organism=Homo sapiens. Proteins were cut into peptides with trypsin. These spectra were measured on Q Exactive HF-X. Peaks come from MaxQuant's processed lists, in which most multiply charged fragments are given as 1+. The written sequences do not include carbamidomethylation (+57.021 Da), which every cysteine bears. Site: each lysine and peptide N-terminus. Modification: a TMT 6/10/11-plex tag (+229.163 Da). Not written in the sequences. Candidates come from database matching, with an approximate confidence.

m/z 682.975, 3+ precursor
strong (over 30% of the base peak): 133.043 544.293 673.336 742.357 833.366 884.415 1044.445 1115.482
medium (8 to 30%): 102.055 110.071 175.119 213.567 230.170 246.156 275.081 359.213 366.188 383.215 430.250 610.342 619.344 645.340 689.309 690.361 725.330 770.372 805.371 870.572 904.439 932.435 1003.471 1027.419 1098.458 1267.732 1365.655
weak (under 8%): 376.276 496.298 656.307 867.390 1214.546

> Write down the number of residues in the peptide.
15 residues long.

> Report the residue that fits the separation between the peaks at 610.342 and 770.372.
They sit 160.030 apart, and that matches cysteine (C) with carbamidomethylation (residue mass 160.031).

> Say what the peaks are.
175.119 = y1 +R | 246.156 = y2 +A | 383.215 = y3 +H | 496.298 = y4 +L | 610.342 = y5 +N | 770.372 = y6 +C | 884.415 = y7 +N | 1044.445 = y8 +C | 1115.482 = y9 +A | 1214.546 = y10 +V | 359.213 = b1 +E | 430.250 = b2 +A | 544.293 = b3 +N | 673.336 = b4 +E | 833.366 = b5 +C | 932.435 = b6 +V | 1003.471 = b7 +A | 366.188 = y3-NH3 | 867.390 = y7-NH3 | 1027.419 = y8-NH3 | 1098.458 = y9-NH3 | 656.307 = b4-NH3 | 645.340 = a4 | 805.371 = a5 | 904.439 = a6 | 275.081 = internal-CN | 102.055 = imm E | 110.071 = imm H | 133.043 = imm C(cam) | 230.170 = whole tag

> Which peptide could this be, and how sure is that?
EANECVACNCNLHAR
ID confidence: 0.99

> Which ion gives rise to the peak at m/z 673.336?
That's b4 at m/z 673.336, in other words the first 4 residues (EANE), charge 1+.

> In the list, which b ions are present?
b1, b2, b3, b4, b5, b6 and b7.

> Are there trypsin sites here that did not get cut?
The peptide contains none.

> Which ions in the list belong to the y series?
y1, y2, y3, y4, y5, y6, y7, y8, y9 and y10.